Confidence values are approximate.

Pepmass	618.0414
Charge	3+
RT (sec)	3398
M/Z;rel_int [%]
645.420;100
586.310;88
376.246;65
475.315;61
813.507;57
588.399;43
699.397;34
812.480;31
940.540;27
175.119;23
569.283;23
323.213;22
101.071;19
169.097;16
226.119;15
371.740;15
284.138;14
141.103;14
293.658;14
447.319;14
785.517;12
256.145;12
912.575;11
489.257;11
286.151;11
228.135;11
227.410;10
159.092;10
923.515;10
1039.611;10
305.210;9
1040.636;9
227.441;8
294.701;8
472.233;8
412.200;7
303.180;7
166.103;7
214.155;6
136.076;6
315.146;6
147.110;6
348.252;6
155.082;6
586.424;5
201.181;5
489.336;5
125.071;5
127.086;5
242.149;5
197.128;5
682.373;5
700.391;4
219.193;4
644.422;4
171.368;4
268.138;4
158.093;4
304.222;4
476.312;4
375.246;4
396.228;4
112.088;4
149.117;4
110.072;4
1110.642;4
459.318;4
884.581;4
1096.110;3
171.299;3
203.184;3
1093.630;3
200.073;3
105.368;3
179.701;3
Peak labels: {"101.07": "immonium Q", "112.09": "immonium R-NH3", "127.09": "GP-CO internal", "141.10": "PA-CO internal", "155.08": "GP internal", "158.09": "y(1)-NH3+", "159.09": "immonium W", "169.10": "PA internal", "175.12": "y(1)+", "214.16": "QL-CO internal", "226.12": "GPA internal", "228.14": "VQ internal", "242.15": "QL internal", "256.15": "PW-CO internal", "284.14": "PW internal", "286.15": "y(2)-NH3+", "293.66": "y(4)++", "303.18": "y(2)+", "315.15": "WQ internal", "348.25": "a(1)+", "376.25": "b(1)+", "412.20": "PWQ internal", "447.32": "a(2)+", "472.23": "y(3)-NH3+", "475.32": "b(2)+", "489.26": "y(3)+", "569.28": "y(4)-NH3+", "586.31": "y(4)+", "588.40": "b(3)+", "645.42": "b(4)+", "682.37": "y(5)-NH3+", "699.40": "y(5)+", "785.52": "a(6)+", "812.48": "y(6)+", "813.51": "b(6)+", "884.58": "a(7)+", "912.58": "b(7)+", "923.52": "y(7)-NH3+", "940.54": "y(7)+", "1039.61": "y(8)+", "1040.64": "b(8)+", "1093.63": "y(9)-NH3+", "1110.64": "y(9)+"}
Top candidate: [iTRAQ8plex]-AVLGPAVQLLPWQR
ID confidence: secure, 99%
PTMs: an iTRAQ 8-plex tag on the N-terminus
Calculated mass: 1851.1037 Da
Share of listed intensity explained: 82%
Bond coverage: 13 of 13
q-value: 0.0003
Source protein: Complement factor D (CFD, A0A8C2S3H8)
Taxon: Capra hircus

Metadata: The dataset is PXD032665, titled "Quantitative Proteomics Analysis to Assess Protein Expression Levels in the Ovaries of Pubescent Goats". The sample was obtained from Capra hircus. Sample conditions: strain: Anhui white goat; material: ovary; itraq mix: prepubertal and pubertal ovaries. The peptides result from digestion with trypsin. MS instrument: Q Exactive HF.